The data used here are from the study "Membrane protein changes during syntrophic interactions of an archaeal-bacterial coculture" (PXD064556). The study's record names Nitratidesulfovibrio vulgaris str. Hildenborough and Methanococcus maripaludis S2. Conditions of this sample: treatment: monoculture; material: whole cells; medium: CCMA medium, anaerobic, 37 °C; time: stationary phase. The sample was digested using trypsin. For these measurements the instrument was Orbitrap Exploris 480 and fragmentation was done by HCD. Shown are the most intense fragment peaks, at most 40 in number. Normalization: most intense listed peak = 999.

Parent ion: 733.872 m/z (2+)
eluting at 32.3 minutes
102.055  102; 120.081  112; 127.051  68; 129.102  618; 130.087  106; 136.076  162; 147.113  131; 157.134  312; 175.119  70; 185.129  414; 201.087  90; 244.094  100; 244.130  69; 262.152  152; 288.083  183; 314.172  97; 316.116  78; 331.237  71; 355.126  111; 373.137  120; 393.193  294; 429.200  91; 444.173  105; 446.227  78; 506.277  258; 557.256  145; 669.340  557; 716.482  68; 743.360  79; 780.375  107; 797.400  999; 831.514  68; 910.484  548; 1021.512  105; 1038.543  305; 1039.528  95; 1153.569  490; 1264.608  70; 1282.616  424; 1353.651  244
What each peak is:
175.119  y1 +R
262.152  y2 +S
393.193  y3 +M
506.277  y4 +L
669.340  y5 +Y
797.400  y6 +Q
910.484  y7 +I
1038.543  y8 +Q
1153.569  y9 +D
1282.616  y10 +E
1353.651  y11 +A
185.129  b2 +IA
314.172  b3 +E
429.200  b4 +D
557.256  b5 +Q
1021.512  y8-NH3
1264.608  y10-H2O
157.134  a2
201.087  internal-AE
244.094  internal-DQ
316.116  internal-AED
355.126  internal-EDQ-H2O
373.137  internal-EDQ
444.173  internal-AEDQ
102.055  imm(E)
136.076  imm(Y)
Matches:
- IAEDQIQYLMSR (prob. 99%)
Elemental formula: C63H103N17O21S
Monoisotopic mass: 1465.7235 Da
Matched intensity: 78%
Cleavages seen: 11 of 11
Taxon: Methanococcus maripaludis
Residues whose order the peaks leave open: none